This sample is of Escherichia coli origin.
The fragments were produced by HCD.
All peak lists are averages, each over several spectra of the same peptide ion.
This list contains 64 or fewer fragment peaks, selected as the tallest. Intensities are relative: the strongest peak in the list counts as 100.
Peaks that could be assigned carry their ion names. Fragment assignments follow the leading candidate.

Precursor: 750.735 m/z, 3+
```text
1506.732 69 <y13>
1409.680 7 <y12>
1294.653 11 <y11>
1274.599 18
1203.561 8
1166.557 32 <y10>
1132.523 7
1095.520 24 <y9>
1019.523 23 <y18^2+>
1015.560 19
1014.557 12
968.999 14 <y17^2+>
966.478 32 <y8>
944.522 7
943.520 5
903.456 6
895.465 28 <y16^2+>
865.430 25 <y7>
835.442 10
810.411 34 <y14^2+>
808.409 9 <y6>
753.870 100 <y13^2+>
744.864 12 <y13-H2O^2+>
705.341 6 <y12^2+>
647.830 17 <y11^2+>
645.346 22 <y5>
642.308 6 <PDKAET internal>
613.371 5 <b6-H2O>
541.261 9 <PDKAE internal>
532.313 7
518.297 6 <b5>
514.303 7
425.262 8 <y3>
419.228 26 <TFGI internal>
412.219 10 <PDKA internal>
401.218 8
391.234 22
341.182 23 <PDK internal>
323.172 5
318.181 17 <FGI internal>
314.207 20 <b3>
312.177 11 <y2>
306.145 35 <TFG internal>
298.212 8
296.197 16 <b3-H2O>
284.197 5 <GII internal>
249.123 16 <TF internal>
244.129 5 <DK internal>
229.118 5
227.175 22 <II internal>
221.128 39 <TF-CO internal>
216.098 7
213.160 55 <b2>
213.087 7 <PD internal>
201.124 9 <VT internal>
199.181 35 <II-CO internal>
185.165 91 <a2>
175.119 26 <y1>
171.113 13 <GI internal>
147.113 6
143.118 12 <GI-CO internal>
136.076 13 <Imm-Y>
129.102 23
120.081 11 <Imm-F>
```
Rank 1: LVTFGIIPDKAETGYGYIHR
Confidence in the match: almost certain
Lower-ranked matches: nothing close
Modifications: none
Molecular formula: C105H160N26O29
Monoisotopic mass: 2249.1845 Da
Intensity explained: 84%
Cleavages seen: 17 of 19